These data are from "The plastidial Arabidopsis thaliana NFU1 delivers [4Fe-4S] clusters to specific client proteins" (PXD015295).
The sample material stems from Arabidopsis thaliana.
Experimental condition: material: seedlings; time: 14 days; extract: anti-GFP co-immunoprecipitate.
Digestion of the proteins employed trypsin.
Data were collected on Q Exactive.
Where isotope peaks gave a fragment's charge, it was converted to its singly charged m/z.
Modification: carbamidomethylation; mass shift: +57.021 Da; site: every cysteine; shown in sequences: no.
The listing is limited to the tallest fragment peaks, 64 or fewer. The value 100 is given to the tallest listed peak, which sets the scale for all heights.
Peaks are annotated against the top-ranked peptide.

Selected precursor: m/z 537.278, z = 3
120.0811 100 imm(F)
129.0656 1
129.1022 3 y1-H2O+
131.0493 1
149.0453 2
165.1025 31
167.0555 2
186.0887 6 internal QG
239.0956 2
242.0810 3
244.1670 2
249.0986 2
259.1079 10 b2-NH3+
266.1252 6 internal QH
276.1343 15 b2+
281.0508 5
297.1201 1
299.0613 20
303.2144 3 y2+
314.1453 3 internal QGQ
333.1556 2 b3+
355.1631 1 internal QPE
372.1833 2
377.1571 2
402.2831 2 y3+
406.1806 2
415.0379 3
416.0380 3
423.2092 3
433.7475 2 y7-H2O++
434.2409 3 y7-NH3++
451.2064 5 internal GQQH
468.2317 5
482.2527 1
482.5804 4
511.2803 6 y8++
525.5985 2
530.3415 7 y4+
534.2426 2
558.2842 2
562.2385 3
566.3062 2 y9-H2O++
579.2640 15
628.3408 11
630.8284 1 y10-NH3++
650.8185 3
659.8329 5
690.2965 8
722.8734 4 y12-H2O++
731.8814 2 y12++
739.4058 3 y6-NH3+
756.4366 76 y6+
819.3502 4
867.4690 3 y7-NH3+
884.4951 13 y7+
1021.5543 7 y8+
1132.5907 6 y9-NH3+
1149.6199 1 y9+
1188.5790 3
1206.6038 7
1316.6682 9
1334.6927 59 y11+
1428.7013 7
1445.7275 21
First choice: FQGQQHQPEQVRK, probability 99%
Mods: none
Monoisotopic mass: 1608.8121 Da
Intensity explained: 64%
Cleavages seen: 10 of 12
Order not fixed by the main ion series: P8-E9, R12-K13